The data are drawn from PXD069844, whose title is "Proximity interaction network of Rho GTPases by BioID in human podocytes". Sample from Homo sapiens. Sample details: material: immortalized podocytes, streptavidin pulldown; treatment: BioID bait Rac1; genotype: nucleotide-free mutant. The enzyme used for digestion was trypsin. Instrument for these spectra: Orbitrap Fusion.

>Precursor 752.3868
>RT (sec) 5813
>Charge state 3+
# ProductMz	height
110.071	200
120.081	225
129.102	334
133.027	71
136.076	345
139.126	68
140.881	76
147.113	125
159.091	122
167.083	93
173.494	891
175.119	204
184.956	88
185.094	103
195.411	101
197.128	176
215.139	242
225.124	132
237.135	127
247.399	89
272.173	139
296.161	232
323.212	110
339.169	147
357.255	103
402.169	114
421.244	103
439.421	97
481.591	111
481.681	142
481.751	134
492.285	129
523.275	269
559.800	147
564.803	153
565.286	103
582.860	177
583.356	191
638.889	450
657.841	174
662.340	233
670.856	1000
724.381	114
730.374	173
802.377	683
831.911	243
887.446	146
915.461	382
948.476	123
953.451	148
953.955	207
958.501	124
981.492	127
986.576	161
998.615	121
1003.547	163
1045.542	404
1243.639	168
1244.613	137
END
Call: HVSISYDIPPTPGNTYQIPR - fairly confident
Elemental formula: C102H155N27O31
Theoretical neutral mass: 2254.1382 Da
Error: +0.2 ppm
Matched intensity: 40%
Backbone bonds with an ion: 8 of 19
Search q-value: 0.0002
Residues whose order the peaks leave open: H1-V2, S3-D7, P10-T11, G13-I18
Identified fragments: immonium H 110.071 | immonium Y 136.076 | y1 175.119 | b2 237.135 | y2 272.173 | internal PPT 296.161 | y9(2+) 523.275 | y10-H2O(2+) 564.803 | y10-NH3(2+) 565.286 | y12-NH3(2+) 662.340 | y12(2+) 670.856 | b7 802.377 | b8 915.461 | y8 948.476 | y9 1045.542 | y11 1243.639